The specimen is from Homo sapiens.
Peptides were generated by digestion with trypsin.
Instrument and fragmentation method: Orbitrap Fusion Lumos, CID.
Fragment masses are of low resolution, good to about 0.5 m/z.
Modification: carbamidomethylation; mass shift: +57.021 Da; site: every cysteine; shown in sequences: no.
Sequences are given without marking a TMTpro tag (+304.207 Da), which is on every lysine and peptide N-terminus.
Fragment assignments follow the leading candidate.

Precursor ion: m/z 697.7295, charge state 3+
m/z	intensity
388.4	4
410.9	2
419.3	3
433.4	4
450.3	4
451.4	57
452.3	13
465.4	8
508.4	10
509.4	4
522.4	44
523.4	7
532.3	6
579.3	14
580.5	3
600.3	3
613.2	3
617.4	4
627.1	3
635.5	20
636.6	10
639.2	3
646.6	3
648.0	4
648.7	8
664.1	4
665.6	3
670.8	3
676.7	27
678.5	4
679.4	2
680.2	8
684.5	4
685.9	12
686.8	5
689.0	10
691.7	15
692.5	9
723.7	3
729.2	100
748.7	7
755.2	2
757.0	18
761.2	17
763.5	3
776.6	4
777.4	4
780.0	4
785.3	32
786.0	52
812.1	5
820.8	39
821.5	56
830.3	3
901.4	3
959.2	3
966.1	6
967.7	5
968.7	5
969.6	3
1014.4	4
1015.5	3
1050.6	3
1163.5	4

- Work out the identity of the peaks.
  - 451.4: y1
- 522.4: y2
- 635.5: y3
- 729.2: b11 2+
- 785.3: b12 2+
- 579.3: b3-NH3
- 820.8: y13 2+ or b13 2+
- 691.7: precursor-H2O 3+
- 523.4: y2 M+1
- 580.5: b3-NH3 M+1

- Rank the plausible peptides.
  FGSYAAIQENALAK, confident